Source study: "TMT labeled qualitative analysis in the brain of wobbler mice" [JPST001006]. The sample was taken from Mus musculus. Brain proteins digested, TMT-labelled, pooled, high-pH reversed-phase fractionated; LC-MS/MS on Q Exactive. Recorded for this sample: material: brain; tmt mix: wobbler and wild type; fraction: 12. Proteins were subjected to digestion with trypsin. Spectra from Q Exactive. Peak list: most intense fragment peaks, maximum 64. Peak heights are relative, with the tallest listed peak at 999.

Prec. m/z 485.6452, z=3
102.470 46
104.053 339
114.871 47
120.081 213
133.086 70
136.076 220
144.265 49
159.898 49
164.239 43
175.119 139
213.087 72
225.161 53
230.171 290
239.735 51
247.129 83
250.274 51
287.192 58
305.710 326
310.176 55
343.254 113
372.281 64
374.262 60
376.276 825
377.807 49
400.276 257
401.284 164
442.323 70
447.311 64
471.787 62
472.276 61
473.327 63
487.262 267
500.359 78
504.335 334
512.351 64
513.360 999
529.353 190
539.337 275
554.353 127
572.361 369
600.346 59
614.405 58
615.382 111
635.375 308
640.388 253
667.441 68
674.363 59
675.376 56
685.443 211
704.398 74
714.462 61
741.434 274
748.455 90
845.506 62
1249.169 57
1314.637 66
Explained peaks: 376.276 y1 +K[+229.1629] | 504.335 y2 +Q | 635.375 y3 +M | 748.455 y4 +L | 845.506 y5 +P | 471.787 y6++ +P | 287.192 b1 +[+229.1629]-G | 400.276 b2 +I | 513.360 b3 +L | 372.281 a2 | 104.053 imm. M | 230.171 tag ion
Assignment: [+229.1629]-GILPPLMQK[+229.1629] [99%]
Mods: a TMT 6/10/11-plex tag on the N-terminus and a TMT 6/10/11-plex tag on K9
Monoisotopic mass: 1453.9096 Da
Precursor mass error: +2.8 ppm
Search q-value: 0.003
Protein match: Mitochondrial nicotinamide adenine dinucleotide transporter SLC25A51 (Slc25a51, Q5HZI9)
Protein positions: 83-91
Species: Mus musculus
Observed mass: 1453.914 Da